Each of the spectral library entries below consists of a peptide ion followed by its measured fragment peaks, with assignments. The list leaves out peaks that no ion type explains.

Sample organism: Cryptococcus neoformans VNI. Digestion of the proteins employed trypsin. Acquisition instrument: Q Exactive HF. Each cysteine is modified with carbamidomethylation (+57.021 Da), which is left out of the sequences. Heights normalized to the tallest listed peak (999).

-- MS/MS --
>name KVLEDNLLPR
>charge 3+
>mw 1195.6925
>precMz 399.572
70.066=50 [Imm-P]
72.081=41 [Imm-V]
84.045=15 [Imm-E-H2O]
84.081=89 [Imm-K-NH3]
86.097=999 [Imm-L/I]
87.056=88 [Imm-N]
88.040=38 [Imm-D]
101.108=12 [a1]
136.590=24 [y2^2+]
158.092=12 [y1-NH3]
175.119=173 [y1]
193.132=12 [y3^2+]
199.181=25 [internal LL-CO]
211.144=18 [b2-NH3]
227.175=13 [internal LL]
228.171=22 [b2]
230.077=24 [internal DN]
243.134=12 [internal LE]
254.161=26 [y2-H2O]
255.145=40 [y2-NH3]
272.172=732 [y2]
341.108=12 [internal EDN-H2O]
341.255=52 [b3]
359.120=11 [internal EDN]
385.255=372 [y3]
470.297=34 [b4]
472.204=17 [internal LEDN]
498.339=63 [y4]
567.314=14 [b5-H2O]
585.326=42 [b5]
681.356=13 [b6-H2O]
682.341=38 [b6-NH3]
699.367=71 [b6]
795.427=14 [b7-NH3]
812.452=25 [b7]
Confidence in the match: 0.99

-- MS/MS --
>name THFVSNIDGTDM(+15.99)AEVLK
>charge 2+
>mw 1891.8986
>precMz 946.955
129.102=94 [y1-H2O]
147.112=113 [y1]
211.119=65 [a2]
239.113=999 [b2]
260.196=108 [y2]
359.264=106 [y3]
386.181=694 [b3]
485.250=295 [b4]
554.276=55 [b5-H2O]
572.283=96 [b5]
799.405=73 [b7]
Confidence in the match: 0.99

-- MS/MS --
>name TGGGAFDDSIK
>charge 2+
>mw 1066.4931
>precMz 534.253
74.061=876 [a1]
84.081=67 [Imm-K-NH3]
86.097=400 [Imm-L/I]
87.056=45 [internal GG-CO]
101.071=28 [internal GA-CO]
115.051=98 [internal GG]
120.081=416 [Imm-F]
129.066=28 [internal GA]
129.103=164 [y1-H2O]
130.086=58 [y1-NH3]
131.082=488 [a2]
141.066=81 [b2-H2O]
147.113=201 [y1]
159.077=999 [b2]
172.072=82 [internal GGG]
186.088=67 [internal GGA]
198.087=90 [b3-H2O]
201.123=46 [internal SI]
216.098=265 [b3]
243.109=87 [internal GGGA]
255.110=47 [b4-H2O]
260.197=31 [y2]
273.120=135 [b4]
316.163=84 [a5]
326.146=142 [b5-H2O]
344.157=147 [b5]
347.229=116 [y3]
398.196=38 [y7^2+]
462.256=94 [y4]
473.213=31 [b6-H2O]
525.247=113 [precursor-H2O^2+]
577.283=204 [y5]
724.352=309 [y6]
795.389=61 [y7]
852.411=48 [y8]
909.432=86 [y9]
Confidence in the match: 0.99

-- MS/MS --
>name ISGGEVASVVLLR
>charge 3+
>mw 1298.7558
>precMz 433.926
60.045=109 [Imm-S]
72.081=999 [Imm-V]
86.097=677 [Imm-L/I]
158.092=20 [y1-NH3]
159.076=19 [internal AS]
159.113=121 [internal SV-CO]
171.149=29 [internal VV-CO]
173.129=76 [a2]
175.119=163 [y1]
185.165=32 [internal VL-CO]
187.071=21 [internal GE]
187.108=87 [internal SV]
199.144=26 [internal VV]
201.123=71 [b2]
202.082=23 [internal SGG]
213.160=25 [internal VL]
240.133=40 [b3-H2O]
244.093=54 [internal GGE]
271.176=29 [y2-NH3]
288.203=143 [y2]
331.125=69 [internal SGGE]
343.161=30 [internal GGEV]
401.286=299 [y3]
416.214=43 [a5]
426.197=18 [b5-H2O]
444.209=71 [b5]
500.355=509 [y4]
515.281=25 [a6]
525.265=17 [b6-H2O]
543.277=65 [b6]
599.424=109 [y5]
614.312=19 [b7]
683.337=52 [b8-H2O]
686.455=159 [y6]
739.483=23 [y7-H2O]
757.494=30 [y7]
Confidence in the match: 0.99

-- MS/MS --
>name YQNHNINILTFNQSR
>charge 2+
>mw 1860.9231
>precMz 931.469
175.119=548 [y1]
262.150=897 [y2]
292.128=541 [b2]
504.251=999 [y4]
515.234=969 [a4]
543.229=579 [b4]
651.319=795 [y5]
657.270=917 [b5]
742.362=479 [a6]
752.361=740 [y6]
770.356=988 [b6]
Confidence in the match: 0.99

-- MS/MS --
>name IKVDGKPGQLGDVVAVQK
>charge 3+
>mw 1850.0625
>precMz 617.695
72.081=47 [Imm-V]
84.081=38 [Imm-K-NH3]
86.097=145 [Imm-L/I]
101.071=18 [Imm-Q]
129.102=999 [y1-H2O]
130.086=13 [y1-NH3]
147.112=56 [y1]
186.123=53 [internal GK]
225.159=15 [b2-NH3]
242.186=274 [b2]
257.159=14 [y2-H2O]
258.144=23 [y2-NH3]
275.170=49 [y2]
283.139=23 [internal PGQ]
301.149=18 [internal DGK]
323.243=13 [b3-H2O]
341.254=61 [b3]
374.239=23 [y3]
400.218=25 [internal KVDG]
445.275=22 [y4]
456.280=25 [b4]
518.811=13 [b10^2+]
544.343=18 [y5]
579.998=113 [y17^3+]
604.833=11 [b12^2+]
605.840=23 [y12^2+]
612.019=12 [precursor-NH3^3+]
643.410=19 [y6]
698.399=47 [y14^2+]
739.418=11 [b15^2+]
755.912=51 [y15^2+]
805.446=121 [y16^2+]
Confidence in the match: 0.99